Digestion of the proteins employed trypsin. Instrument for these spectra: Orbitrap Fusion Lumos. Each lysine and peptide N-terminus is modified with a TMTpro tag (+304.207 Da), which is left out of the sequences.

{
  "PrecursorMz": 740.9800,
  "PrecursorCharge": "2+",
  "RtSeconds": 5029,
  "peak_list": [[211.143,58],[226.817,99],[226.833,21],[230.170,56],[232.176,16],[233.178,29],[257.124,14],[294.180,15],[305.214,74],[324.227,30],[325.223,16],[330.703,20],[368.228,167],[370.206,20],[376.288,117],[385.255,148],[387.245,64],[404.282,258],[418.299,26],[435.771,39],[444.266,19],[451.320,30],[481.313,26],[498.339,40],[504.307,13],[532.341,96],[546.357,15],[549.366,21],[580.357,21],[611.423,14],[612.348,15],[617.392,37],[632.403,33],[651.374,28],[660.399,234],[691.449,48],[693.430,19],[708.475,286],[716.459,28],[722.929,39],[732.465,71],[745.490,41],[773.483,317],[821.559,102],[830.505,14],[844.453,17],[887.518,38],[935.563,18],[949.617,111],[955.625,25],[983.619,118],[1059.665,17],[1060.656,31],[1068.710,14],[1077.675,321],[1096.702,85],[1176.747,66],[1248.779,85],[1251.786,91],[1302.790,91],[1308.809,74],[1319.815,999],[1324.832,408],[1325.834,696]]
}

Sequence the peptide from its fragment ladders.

The precursor sits at m/z 740.9800 with charge 2+, so the neutral mass is 1479.945 Da.

y ladder, read from the C-terminal end, beginning with water plus a proton (19.018):
y(n) 385.255: +366.237 = unidentified residues
y(n) 498.339: +113.084 = L/I
y(n) 611.423: +113.084 = L/I
y(n) 708.475: +97.052 = P
y(n) 821.559: +113.084 = L/I
y(n) 949.617: +128.058 = Q
y(n) 1077.675: +128.058 = Q
From the last y ion to the whole peptide (MH+): 403.28 = V with the terminal +304.21

b series from the N-terminal end, starting value H+ (1.007):
b1 404.282: +403.275 = V with the terminal +304.21
b2 532.341: +128.059 = Q
b3 660.399: +128.058 = Q
b4 773.483: +113.084 = L/I
b6 983.619: +210.136 = maybe L/I + P; order not shown
b7 1096.702: +113.083 = L/I
Between the last b ion and the whole peptide (MH+ - H2O): 366.24 = unidentified residues

These singly charged ions give only part of the sequence: VQQLPLL<366.237>. Mass does not tell L from I, so L stands for either.

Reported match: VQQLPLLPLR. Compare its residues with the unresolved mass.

366.237 = PLR (calculated 366.238)
Peptide mass: 1479.946 Da (calculated).

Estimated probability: 0.99
What each peak is: 385.26 y3 | 498.34 y4 | 611.42 y5 | 708.48 y6 | 821.56 y7 | 949.62 y8 | 1077.68 y9 | 404.28 b1 | 532.34 b2 | 660.40 b3 | 773.48 b4 | 983.62 b6 | 1096.70 b7 | 368.23 y3-NH3 | 481.31 y4-NH3 | 691.45 y6-NH3 | 1060.66 y9-NH3 | 376.29 a1 | 632.40 a3 | 745.49 a4 | 955.63 a6 | 1068.71 a7 | 732.47 precursor-NH3++ | 211.14 internal-LP | 257.12 internal-QQ | 324.23 internal-LPL | 370.21 internal-QQL | 305.21 intact tag